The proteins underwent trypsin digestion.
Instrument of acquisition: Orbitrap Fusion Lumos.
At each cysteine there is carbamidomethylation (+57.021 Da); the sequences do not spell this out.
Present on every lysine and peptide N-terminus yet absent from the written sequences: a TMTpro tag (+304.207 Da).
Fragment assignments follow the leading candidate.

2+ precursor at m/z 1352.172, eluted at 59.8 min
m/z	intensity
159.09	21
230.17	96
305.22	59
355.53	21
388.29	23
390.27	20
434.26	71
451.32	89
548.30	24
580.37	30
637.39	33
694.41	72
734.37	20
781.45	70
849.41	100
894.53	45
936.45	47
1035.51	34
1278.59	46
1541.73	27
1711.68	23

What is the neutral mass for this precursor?
Neutral mass = 2 × (m/z − 1.00728) = 2702.329 Da.

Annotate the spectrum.
imm W (159.09) | whole tag (305.22) | b1 (434.26) | y1 (451.32) | b3 (548.30) | y2 (580.37) | y3 (637.39) | y4 (694.41) | b4 (734.37) | y5 (781.45) | b5 (849.41) | y6 (894.53) | b6 (936.45) | b7 (1035.51) | b9 (1278.59)

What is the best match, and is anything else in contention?
#1 EGGWDSVQDWMDVLSGGEK	firm, 99%

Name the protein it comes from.
ATP-binding cassette sub-family D member 3 (Abcd3, P55096), residues 558 to 576.

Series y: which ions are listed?
y1, y2, y3, y4, y5 and y6.

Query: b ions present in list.
b1, b3, b4, b5, b6, b7 and b9.